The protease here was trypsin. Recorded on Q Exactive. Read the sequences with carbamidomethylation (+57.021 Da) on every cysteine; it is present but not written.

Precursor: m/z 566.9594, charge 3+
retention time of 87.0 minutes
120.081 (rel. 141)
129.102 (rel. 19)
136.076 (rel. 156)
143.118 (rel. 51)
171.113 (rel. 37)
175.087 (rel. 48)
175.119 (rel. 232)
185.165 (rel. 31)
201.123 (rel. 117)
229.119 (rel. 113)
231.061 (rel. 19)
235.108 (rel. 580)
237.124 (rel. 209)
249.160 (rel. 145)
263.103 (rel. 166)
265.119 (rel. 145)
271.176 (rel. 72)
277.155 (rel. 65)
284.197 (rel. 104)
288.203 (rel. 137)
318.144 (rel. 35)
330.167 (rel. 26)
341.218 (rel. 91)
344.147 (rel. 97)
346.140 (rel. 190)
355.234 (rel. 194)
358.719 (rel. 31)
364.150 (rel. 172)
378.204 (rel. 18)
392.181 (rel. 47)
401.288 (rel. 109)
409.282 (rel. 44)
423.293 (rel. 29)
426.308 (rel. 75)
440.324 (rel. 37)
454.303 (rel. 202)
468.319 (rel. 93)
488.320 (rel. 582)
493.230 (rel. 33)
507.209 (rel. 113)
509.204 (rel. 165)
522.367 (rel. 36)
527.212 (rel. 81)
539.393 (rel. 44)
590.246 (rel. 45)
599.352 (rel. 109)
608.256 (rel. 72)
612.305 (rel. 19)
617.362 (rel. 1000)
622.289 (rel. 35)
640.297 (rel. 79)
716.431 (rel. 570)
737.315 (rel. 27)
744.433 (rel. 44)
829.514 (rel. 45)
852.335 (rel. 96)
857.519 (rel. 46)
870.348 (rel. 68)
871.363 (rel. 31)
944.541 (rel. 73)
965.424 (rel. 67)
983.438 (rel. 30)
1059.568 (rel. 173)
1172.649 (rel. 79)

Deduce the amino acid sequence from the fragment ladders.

The precursor ion at m/z 566.9594 carries charge 3+, so its neutral mass is 1697.856 Da.

Stepping through the y ions from the C-terminus, beginning from water plus a proton (19.018):
y1 175.119: +156.101 = R
y2 288.203: +113.084 = L/I
y3 401.288: +113.085 = L/I
y4 488.320: +87.032 = S
y5 617.362: +129.042 = E
y6 716.431: +99.069 = V
y7 829.514: +113.083 = L/I
y8 944.541: +115.027 = D
y9 1059.568: +115.027 = D
y10 1172.649: +113.081 = L/I
Last y ion to MH+: 526.21 = a gap, not read here

The b ladder begins at 1.007 (a proton) and is read from the N-terminus:
b2 263.103: +262.096 = a gap (could be D + F, or M + M, in either order)
b3 364.150: +101.047 = T
b4 527.212: +163.062 = Y
b5 640.297: +113.085 = L/I
b7 870.348: +230.051 = possibly D + D
b8 983.438: +113.090 = L/I

Combined: [gap 262.096]TYLDDLVESLLR. These steps give only the mass of each gap. Each L may be isoleucine.

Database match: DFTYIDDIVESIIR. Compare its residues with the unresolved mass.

- DF: calculated 262.095, observed 262.096
Whole peptide: calculated 1697.851 Da, measured 1697.856.

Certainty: 0.99
Ion assignments: y5 at 617.362 | y4 at 488.320 | a2 at 235.108 | y6 at 716.431 | y1 at 175.119 | internal TY-CO at 237.124 | b3-H2O at 346.140 | y9 at 1059.568 | b3 at 364.150 | b2 at 263.103 | b4-H2O at 509.204 | immonium Y at 136.076 | internal TY at 265.119 | internal YI-CO at 249.160 | immonium F at 120.081 | y2 at 288.203 | internal SI at 201.123 | internal ID at 229.119 | internal YIDD at 507.209 | y3 at 401.288 | y5-H2O at 599.352 | internal IDD at 344.147 | b7-H2O at 852.335 | b4 at 527.212 | y10 at 1172.649 | b5 at 640.297 | y8 at 944.541 | y2-NH3 at 271.176 | b7 at 870.348 | b8-H2O at 965.424 | internal YI at 277.155 | internal YID at 392.181 | y7 at 829.514 | b5-H2O at 622.289 | internal TYID at 493.230 | b7 iso1 at 871.363 | y6 2+ at 358.719 | b8 at 983.438 | b6-H2O at 737.315 | internal ESI at 330.167 | a5 at 612.305 | internal DD at 231.061 | internal TYI at 378.204